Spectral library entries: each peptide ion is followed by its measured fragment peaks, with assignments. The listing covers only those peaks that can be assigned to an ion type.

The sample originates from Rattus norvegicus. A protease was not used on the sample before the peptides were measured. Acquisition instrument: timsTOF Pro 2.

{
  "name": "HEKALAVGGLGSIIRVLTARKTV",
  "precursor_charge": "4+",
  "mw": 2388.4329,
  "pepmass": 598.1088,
  "data": [[267.112, 2.2, "b2"], [395.200, 2.0, "b3"], [551.320, 4.9, "a5"], [561.309, 1.5, "b5-H2O"], [579.325, 5.0, "b5"], [622.357, 9.7, "a6"], [635.409, 2.4, "y11^2+"], [650.353, 16.4, "b6"], [675.398, 1.6, "y6"], [678.930, 4.1, "y12^2+"], [698.428, 1.6, "y13-H2O^2+"], [721.422, 16.5, "a7"], [749.424, 9.0, "b7"], [763.984, 7.0, "y14^2+"], [863.469, 2.5, "b9"], [1396.851, 4.2, "y13-NH3"], [1413.877, 48.3, "y13"], [1583.969, 21.0, "y15"], [1623.982, 8.1, "y16-NH3"], [1641.006, 100.0, "y16"], [1740.075, 19.8, "y17"], [1811.103, 7.1, "y18"], [2389.414, 56.2, "parent"]]
}
Match confidence: 0.99

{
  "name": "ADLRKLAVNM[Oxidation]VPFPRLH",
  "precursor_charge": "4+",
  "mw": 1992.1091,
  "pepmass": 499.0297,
  "data": [[262.083, 3.5, "internal NM[Oxidation]"], [285.149, 3.1, "internal AVN"], [349.217, 3.5, "b6^2+"], [425.251, 8.7, "y3"], [433.252, 3.3, "y7^2+"], [505.284, 4.9, "y4-NH3"], [522.303, 53.2, "y4"], [567.312, 2.8, "b5-NH3"], [669.388, 14.6, "y5"], [679.402, 3.5, "b6-H2O"], [697.428, 8.0, "b6"], [766.430, 100.0, "y6"], [768.462, 5.0, "b7"], [769.454, 7.1, "y13^2+"], [865.503, 12.7, "y7"], [867.533, 8.3, "b8"], [964.572, 16.0, "b9-NH3"], [981.581, 16.6, "b9"], [1064.621, 16.0, "b10-CH4SO"]]
}
Match confidence: 0.99

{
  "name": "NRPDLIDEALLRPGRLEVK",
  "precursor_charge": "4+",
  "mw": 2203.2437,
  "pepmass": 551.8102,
  "data": [[271.155, 1.6, "b2"], [469.280, 1.7, "y8-NH3^2+"], [483.222, 32.2, "b4"], [596.305, 65.0, "b5"], [617.871, 7.9, "y11-NH3^2+"], [681.392, 1.9, "a6"], [709.394, 3.6, "b6"], [795.985, 1.5, "y14-H2O^2+"], [824.418, 10.0, "b7"], [937.537, 2.0, "y8-NH3"], [953.452, 5.2, "b8"], [1024.509, 1.6, "b9"], [1180.746, 9.1, "y10"], [1251.766, 27.4, "y11"], [1362.791, 4.8, "y12-H2O"], [1363.794, 4.8, "y12-NH3"], [1380.820, 36.2, "y12"], [1478.823, 8.2, "y13-NH3"], [1495.845, 100.0, "y13"], [1608.946, 15.9, "y14"], [1837.047, 2.3, "y16"], [1959.044, 17.8, "b17"]]
}
Match confidence: 0.99

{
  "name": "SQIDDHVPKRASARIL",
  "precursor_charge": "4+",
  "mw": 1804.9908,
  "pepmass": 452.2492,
  "data": [[340.127, 1.7, "b6-NH3^2+"], [368.118, 5.0, "internal DDH"], [416.589, 5.6, "y11^3+"], [449.270, 2.9, "y8-NH3^2+"], [559.338, 3.3, "y5"], [630.384, 9.0, "y6"], [696.282, 1.4, "b6"], [769.462, 7.3, "y7-NH3"], [786.486, 1.8, "y7"], [994.612, 17.5, "y9-NH3"], [1011.635, 100.0, "y9"], [1110.722, 35.1, "y10"], [1247.751, 23.7, "y11"], [1345.766, 3.8, "y12-NH3"], [1362.784, 19.9, "y12"], [1459.790, 12.0, "y13-H2O"], [1477.812, 57.4, "y13"], [1572.863, 5.3, "y14-H2O"], [1590.891, 25.5, "y14"], [1701.921, 37.8, "y15-NH3"]]
}
Match confidence: 0.99